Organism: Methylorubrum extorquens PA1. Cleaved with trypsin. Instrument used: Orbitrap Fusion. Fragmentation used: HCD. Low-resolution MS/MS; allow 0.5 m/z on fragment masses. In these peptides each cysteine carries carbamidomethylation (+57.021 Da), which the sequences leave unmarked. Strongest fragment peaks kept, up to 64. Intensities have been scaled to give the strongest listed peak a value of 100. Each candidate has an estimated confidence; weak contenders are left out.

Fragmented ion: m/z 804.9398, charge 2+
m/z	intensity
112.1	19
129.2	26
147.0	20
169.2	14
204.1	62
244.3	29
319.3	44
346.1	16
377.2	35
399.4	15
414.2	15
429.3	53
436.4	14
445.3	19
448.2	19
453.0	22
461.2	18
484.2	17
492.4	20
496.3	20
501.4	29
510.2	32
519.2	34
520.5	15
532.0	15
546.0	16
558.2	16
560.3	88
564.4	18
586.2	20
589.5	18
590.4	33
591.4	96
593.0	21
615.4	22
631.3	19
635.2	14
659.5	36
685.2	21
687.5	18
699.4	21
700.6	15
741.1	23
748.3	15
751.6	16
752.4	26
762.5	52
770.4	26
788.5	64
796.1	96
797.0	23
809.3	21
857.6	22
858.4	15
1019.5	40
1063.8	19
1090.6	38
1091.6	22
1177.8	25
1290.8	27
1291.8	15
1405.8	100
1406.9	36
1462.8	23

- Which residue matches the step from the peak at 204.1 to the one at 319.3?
  The separation is 115.2, consistent with aspartate (D) at residue mass 115.0.

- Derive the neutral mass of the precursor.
  First m/z − 1.00728, then × 2: 1607.865 Da.

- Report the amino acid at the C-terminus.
  K, lysine.

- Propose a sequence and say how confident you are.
  LREPAGQGPIASIDGK
Estimated confidence: 0.99

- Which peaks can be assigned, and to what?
  y1-H2O+ (129.2) | y1+ (147.0) | y2+ (204.1) | y3+ (319.3) | y4-H2O+ (414.2) | y9++ (429.3) | b4+ (496.3) | b10++ (510.2) | y5+ (519.2) | b11++ (546.0) | b12++ (589.5) | y6+ (590.4) | b7+ (752.4) | parent-H2O++ (796.1) | y9+ (857.6) | y9+ isotope (858.4) | b10+ (1019.5) | b11+ (1090.6) | b11+ isotope (1091.6) | b12+ (1177.8) | b13+ (1290.8) | b13+ isotope (1291.8) | b14+ (1405.8) | b14+ isotope (1406.9) | b15+ (1462.8)

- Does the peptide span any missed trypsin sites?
  1 in total, after R2.